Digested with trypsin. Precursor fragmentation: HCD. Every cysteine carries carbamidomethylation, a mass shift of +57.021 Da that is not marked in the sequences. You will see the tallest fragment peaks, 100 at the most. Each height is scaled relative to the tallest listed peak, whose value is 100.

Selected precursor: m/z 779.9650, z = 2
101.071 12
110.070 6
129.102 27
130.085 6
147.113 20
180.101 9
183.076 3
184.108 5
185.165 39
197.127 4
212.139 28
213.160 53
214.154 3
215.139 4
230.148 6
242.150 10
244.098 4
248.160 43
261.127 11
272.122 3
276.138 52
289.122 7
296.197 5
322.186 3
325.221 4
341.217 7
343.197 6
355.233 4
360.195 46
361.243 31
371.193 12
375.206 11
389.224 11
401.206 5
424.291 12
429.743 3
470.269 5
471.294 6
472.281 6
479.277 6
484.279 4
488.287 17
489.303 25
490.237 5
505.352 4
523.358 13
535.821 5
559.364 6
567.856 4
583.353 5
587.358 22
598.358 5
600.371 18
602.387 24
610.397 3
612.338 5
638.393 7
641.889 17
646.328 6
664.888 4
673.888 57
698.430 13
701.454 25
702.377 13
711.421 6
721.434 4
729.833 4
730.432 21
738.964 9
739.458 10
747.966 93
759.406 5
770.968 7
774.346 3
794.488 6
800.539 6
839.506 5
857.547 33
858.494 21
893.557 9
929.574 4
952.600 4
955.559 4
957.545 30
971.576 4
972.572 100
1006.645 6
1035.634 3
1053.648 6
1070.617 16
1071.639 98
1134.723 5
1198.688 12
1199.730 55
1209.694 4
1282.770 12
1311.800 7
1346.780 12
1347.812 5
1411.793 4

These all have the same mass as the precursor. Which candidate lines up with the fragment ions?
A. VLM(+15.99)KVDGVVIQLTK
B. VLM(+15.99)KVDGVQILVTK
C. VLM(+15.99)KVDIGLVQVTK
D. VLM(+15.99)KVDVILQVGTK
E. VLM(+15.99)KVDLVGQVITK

A, VLM(+15.99)KVDGVVIQLTK. How many b and y ions does each candidate match? 26 for A, 19 for B, 15 for C, 15 for D and 18 for E.

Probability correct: 99%
Marked peaks: imm(Q) 101.071; y1-H2O+ 129.102; y1-NH3+ 130.085; y1+ 147.113; a2+ 185.165; internal LT-H2O 197.127; b2+ 213.160; internal IQ-CO 214.154; internal LT 215.139; y2-H2O+ 230.148; internal IQ 242.150; y2+ 248.160; internal LM(+15.99) 261.127; internal VDG 272.122; internal M(+15.99)K 276.138; b3-CH4SO+ 296.197; internal VIQ 341.217; internal KVD 343.197; internal IQL 355.233; b3+ 360.195; y3+ 361.243; internal VDGV 371.193; internal M(+15.99)KV 375.206; internal LM(+15.99)K 389.224; b4-CH4SO+ 424.291; b8++ 429.743; b9-H2O++ 470.269; y4-H2O+ 471.294; y4-NH3+ 472.281; b9++ 479.277; b4+ 488.287; y4+ 489.303; b5-CH4SO+ 523.358; b10++ 535.821; a5+ 559.364; b5+ 587.358; y11++ 600.371; y5+ 602.387; y12-CH4SO++ 641.889; y12-H2O++ 664.888; y12++ 673.888; y13-CH4SO++ 698.430; y6+ 701.454; b6+ 702.377; y13-H2O++ 721.434; y13++ 730.432; precursor-CH4SO++ 747.966; b7+ 759.406; precursor-H2O++ 770.968; y8+ 857.547; b9+ 957.545; y9+ 972.572; b10+ 1070.617; y10+ 1071.639; b11+ 1198.688; y11+ 1199.730; y12-CH4SO+ 1282.770; y12+ 1346.780